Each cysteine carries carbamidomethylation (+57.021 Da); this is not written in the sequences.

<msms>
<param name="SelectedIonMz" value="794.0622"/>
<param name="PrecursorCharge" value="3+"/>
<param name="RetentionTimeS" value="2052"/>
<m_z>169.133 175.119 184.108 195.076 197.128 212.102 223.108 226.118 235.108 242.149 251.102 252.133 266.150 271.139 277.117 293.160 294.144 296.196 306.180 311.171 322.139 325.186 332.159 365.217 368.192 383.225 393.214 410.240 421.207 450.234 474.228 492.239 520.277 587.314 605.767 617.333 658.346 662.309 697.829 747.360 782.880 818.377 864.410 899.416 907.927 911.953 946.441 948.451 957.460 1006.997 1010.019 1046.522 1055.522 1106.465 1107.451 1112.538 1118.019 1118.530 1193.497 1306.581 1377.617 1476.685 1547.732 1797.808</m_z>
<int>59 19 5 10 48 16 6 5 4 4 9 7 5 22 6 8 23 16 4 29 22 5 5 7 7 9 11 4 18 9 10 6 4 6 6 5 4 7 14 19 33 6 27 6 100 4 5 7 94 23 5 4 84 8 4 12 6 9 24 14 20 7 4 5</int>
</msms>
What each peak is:
907.927	y15++
957.460	y16++
1055.522	y18++
169.133	int(PV-CO)
197.128	int(PV)
782.880	y13++
311.171	int(VNP)
864.410	y14++
1193.497	y9-NH3
1006.997	y17++
322.139	int(SYA)
271.139	b3
1377.617	y11-NH3
747.360	y12++
175.119	y1
421.207	int(VSYA)
296.196	int(PVV)
212.102	int(NP)
697.829	y11++
1306.581	y10-NH3
1112.538	y19++
474.228	y3-NH3
450.234	b5-NH3
251.102	int(SY)
1106.465	y8-NH3
948.451	y16-H2O++
368.192	b4
1476.685	y12-NH3
662.309	y10++
818.377	y6-NH3
587.314	y4-NH3
605.767	y9++
223.108	int(SY-CO)
899.416	y15-NH3++
617.333	int(PVVSYA)
184.108	int(NP-CO)
1797.808	y15-NH3
946.441	y7-NH3
658.346	y5-NH3
242.149	int(AVA)
410.240	int(VNPV)
1547.732	y13-NH3
1046.522	y18-H2O++
235.108	int(YA)
Peptide matches:
1) GVNPVVSYAVALSCQCALCRR [99%]
Chemical formula: C99H166N32O30S3
Calculated monoisotopic mass: 2379.1610 Da
Mass error: +1.6 ppm
Cleavages seen: 12 of 20
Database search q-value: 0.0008
Measured neutral mass: 2379.165 Da
Order not shown by the fragments: G1-V2, S13-R20

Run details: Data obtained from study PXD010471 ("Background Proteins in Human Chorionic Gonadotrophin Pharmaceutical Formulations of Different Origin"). Organism: Homo sapiens. Digestion enzyme: trypsin. The peptide ions were fragmented by HCD; the mass spectrometer was Q Exactive.